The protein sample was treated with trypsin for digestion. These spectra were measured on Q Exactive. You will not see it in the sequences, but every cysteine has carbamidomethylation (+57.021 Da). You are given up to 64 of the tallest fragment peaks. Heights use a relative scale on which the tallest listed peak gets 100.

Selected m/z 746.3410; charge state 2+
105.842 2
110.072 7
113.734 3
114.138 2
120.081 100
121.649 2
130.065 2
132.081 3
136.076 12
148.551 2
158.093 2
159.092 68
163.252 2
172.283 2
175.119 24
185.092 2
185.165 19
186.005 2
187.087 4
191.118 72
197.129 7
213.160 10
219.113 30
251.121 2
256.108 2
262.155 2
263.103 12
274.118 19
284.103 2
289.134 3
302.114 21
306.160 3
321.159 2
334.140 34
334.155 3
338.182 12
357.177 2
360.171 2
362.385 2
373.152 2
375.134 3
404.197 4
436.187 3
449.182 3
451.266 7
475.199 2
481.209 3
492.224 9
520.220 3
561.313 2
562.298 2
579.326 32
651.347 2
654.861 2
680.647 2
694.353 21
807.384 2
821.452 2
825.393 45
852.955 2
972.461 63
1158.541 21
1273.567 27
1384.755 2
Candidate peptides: {"AFDWFMDQLYR": "99%"}
Theoretical neutral mass: 1490.6653 Da
Mass error: +1.5 ppm
Share of listed intensity explained: 86%
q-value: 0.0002
Observed mass: 1490.667 Da
Order not fixed by the main ion series: A1-F2
Labelled peaks: 120.081: imm. F, 191.118: a2, 159.092: imm. W, 972.461: y7, 825.393: y6, 334.140: b3, 579.326: y4, 219.113: b2, 1273.567: y9, 175.119: y1, 1158.541: y8, 302.114: int(DW), 694.353: y5, 274.118: int(DW-CO), 136.076: imm. Y, 263.103: int(FD), 338.182: y2, 492.224: a4, 451.266: y3, 404.197: y6-H2O++, 449.182: int(FDW), 520.220: b4, 375.134: int(MDQ), 306.160: int(WF-CO), 334.155: int(WF), 158.093: y1-NH3, 562.298: y4-NH3, 321.159: y2-NH3, 807.384: y6-H2O, 561.313: y4-H2O, 357.177: int(DQL)